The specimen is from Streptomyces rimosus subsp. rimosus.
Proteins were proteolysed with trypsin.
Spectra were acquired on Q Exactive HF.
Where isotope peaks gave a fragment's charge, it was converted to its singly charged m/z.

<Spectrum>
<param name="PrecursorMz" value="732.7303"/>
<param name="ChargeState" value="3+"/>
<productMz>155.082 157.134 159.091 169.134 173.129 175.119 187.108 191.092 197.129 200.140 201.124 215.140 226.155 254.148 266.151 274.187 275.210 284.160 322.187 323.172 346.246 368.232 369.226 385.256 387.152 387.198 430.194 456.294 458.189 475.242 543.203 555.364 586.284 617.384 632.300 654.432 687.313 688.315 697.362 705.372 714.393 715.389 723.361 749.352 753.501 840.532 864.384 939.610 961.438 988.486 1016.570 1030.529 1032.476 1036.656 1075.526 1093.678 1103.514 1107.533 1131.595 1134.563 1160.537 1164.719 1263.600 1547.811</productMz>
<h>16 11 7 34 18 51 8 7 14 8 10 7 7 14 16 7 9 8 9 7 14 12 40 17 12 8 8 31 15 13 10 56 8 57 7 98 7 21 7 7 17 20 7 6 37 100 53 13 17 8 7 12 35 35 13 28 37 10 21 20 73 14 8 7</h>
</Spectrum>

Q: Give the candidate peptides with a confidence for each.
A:
#1 LAHPSQDDPAAGPVSVVVAPIR (prob. 99%)

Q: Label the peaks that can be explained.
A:
155.082,internal GP
157.134,a2
169.134,internal PV-CO
175.119,y1
187.108,internal VS
197.129,internal PV
254.148,internal GPV
266.151,internal PVS-H2O
284.160,internal PVS
322.187,b3
368.232,y3-NH3
385.256,y3
456.294,y4
543.203,internal PSQDD
555.364,y5
654.432,y6
749.352,b7
753.501,y7
840.532,y8
864.384,b8
939.610,y9
961.438,b9
1032.476,b10
1036.656,y10
1075.526,a11
1093.678,y11
1103.514,b11
1160.537,b12
1164.719,y12

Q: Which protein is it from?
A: Transcription-repair-coupling factor (mfd, A0ABY3Z5S4), residues 115 to 136.

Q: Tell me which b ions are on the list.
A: b3, b7, b8, b9, b10, b11 and b12.

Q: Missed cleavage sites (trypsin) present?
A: None present.

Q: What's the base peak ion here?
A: Identity of m/z 840.532: y8 - the last 8 residues (SVVVAPIR), charge 1+.